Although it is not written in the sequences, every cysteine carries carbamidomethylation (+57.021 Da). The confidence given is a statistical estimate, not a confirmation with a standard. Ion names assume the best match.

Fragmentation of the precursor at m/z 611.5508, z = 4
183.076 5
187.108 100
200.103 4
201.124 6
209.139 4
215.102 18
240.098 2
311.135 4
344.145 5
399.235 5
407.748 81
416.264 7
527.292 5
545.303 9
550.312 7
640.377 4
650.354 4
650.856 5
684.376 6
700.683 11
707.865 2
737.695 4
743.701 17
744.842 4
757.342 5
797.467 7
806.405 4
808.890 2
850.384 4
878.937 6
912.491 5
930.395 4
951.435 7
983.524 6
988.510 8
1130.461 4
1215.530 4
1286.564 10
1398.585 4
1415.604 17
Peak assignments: 416.264 y3 +QLR | 545.303 y4 +E | 407.748 y6++ +LR | 550.312 y9++ +VAD | 650.354 y11++ +AE | 707.865 y12++ +D | 700.683 y18+++ | 743.701 y19+++ +E | 215.102 b2 +DV | 344.145 b3 +E | 1215.530 b11 | 399.235 y3-NH3 | 527.292 y4-H2O | 684.376 y5-NH3 | 797.467 y6-NH3 | 912.491 y7-NH3 | 983.524 y8-NH3 | 187.108 a2 | 200.103 int AQ | 650.856 y11++ 13C
Candidate peptides:
1. DVEAQQSDRDAEVADLREQLR: 90%
Modified residues: none | Elemental formula: C98H163N33O40 | Monoisotopic mass: 2442.1735 Da | Precursor error: +0.2 ppm | Source protein: Flagellar attachment zone protein 1 conserved domain-containing protein (LMXM_22_1320, E9AVW4) | Organism: Leishmania mexicana | Observed mass: 2442.174 Da | Stretches of unproven order: D1-V2, A4-R9, V13-D15, L16-R17, Q19-R21

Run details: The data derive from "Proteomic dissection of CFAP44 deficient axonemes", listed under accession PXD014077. The biological material was derived from Leishmania mexicana MHOM/GT/2001/U1103. Recorded for this sample: strain: MHOM/GT/2001/U1103 Cas9 T7; material: flagellar skeletons (axonemes) of promastigotes; genotype: parental (Cas9 T7); extract: detergent- and salt-insoluble flagellar skeleton fraction. Peptides were produced with trypsin as the protease. Instrument: Q Exactive; fragmentation: HCD.